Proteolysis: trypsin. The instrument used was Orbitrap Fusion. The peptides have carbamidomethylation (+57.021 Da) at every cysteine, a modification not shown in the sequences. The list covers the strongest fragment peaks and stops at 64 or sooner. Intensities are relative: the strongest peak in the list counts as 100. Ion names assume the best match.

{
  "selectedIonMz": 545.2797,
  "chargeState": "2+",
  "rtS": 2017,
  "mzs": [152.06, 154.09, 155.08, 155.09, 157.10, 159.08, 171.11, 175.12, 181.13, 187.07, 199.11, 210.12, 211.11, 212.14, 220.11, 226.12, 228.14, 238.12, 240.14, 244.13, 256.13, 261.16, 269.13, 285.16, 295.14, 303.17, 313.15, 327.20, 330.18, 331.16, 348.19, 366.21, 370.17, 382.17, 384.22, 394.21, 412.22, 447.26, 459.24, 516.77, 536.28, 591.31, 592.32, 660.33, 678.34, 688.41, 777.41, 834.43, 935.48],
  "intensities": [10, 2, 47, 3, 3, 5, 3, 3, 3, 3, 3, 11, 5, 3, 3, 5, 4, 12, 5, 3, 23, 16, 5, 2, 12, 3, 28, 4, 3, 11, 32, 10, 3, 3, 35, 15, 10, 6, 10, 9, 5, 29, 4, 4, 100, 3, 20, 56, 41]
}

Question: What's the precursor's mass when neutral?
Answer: Take the m/z, subtract 1.00728, multiply what remains by 2, and you get 1088.545 Da.

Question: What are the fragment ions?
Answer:
y2 +NK	261.16
y3 +S	348.19
y4 +V	447.26
y6 +GS	591.31
y7 +S	678.34
y8 +V	777.41
y9 +G	834.43
y10 +T	935.48
y11^2 +P	516.77
b2 +GP	155.08
b3 +T	256.13
b4 +G	313.15
b5 +V	412.22
y2-NH3	244.13
y3-H2O	330.18
y3-NH3	331.16
y7-H2O	660.33
y10-H2O^2	459.24
b3-H2O	238.12
b4-H2O	295.14
b5-H2O	394.21
a3	228.14
a4	285.16
a5	384.22
precursor-H2O^2	536.28
GV internal	157.10
TG internal	159.08
PT-CO internal	171.11
PT internal	199.11

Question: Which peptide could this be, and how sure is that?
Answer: GPTGVSGSVSNK
Certainty: almost certain, 99%

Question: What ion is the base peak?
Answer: The identity of the m/z 678.34 peak is y7: the last 7 residues (SGSVSNK), charge 1+.

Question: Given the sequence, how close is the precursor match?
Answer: Calculation gives m/z 545.2804, hence an error of -1.2 ppm.